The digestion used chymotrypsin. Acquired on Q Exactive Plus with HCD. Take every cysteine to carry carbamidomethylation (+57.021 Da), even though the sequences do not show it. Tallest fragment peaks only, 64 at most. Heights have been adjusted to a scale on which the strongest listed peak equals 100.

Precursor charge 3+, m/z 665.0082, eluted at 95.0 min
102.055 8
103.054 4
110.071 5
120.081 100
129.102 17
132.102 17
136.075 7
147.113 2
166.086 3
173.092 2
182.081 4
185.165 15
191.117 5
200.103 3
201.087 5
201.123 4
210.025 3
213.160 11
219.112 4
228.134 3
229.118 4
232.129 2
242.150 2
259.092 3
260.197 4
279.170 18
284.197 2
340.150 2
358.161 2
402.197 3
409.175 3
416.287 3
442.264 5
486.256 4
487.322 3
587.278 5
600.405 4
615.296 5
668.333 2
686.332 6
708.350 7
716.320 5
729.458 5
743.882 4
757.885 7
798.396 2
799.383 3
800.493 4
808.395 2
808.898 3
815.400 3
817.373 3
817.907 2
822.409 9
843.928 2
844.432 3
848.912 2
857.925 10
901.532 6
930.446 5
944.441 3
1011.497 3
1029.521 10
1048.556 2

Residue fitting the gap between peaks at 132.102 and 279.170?
The gap comes to 147.068. The residue that fits is phenylalanine (F), residue mass 147.068.

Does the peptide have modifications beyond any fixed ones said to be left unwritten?
No.

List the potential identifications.
* SGKEGQETLVKEEVEAFL, confident

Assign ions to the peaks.
102.06: immonium E
120.08: immonium F
132.10: y1
173.09: internal EA-CO
185.17: internal LV-CO
191.12: internal AF-CO
201.09: internal EA
201.12: internal EV-CO
213.16: internal LV
219.11: internal AF
229.12: internal EV
259.09: internal EE
279.17: y2
340.15: internal EEV-H2O
358.16: internal EEV
402.20: b4
486.26: internal VKEE
587.28: b6
708.35: b13 2+
716.32: b7
757.89: b14 2+
817.37: b8
822.41: b15 2+
857.93: b16 2+
930.45: b9
1029.52: b10